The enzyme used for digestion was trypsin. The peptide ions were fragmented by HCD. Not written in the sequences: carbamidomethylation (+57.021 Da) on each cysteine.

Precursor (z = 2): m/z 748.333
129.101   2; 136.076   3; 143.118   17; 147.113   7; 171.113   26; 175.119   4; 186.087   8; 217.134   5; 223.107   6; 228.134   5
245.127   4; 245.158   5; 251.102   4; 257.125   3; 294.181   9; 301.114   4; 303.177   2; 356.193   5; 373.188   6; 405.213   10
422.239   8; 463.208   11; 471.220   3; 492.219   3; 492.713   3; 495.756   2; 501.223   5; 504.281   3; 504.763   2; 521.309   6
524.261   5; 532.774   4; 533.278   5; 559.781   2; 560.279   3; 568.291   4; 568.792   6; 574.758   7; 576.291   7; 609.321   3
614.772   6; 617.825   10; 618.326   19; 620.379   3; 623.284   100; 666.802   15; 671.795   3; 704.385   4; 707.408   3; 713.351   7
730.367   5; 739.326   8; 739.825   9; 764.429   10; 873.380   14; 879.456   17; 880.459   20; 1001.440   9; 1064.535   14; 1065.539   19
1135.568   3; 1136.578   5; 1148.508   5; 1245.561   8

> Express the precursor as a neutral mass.
1494.651 Da, where the mass equals 2 times (m/z − 1.00728).

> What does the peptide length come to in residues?
The peptide has 11 residues.

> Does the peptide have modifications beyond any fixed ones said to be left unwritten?
No, nothing to report.

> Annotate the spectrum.
y1+ at 175.119; y2+ at 303.177; y3+ at 463.208; y4+ at 576.291; y5+ at 713.351; y6+ at 873.380; y7+ at 1001.440; y7++ at 501.223; y8+ at 1148.508; y8++ at 574.758; y9+ at 1245.561; y10++ at 666.802; b2+ at 251.102; b5+ at 623.284; y7-NH3++ at 492.713; y9-NH3++ at 614.772; a2+ at 223.107; precursor-H2O++ at 739.326; precursor-NH3++ at 739.825; internal PF-CO at 217.134; internal PF at 245.127; internal PFQ at 373.188; immonium Y at 136.076

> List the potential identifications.
YSPFQCHICQR (prob. 0.99)

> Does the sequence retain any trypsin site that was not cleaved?
No.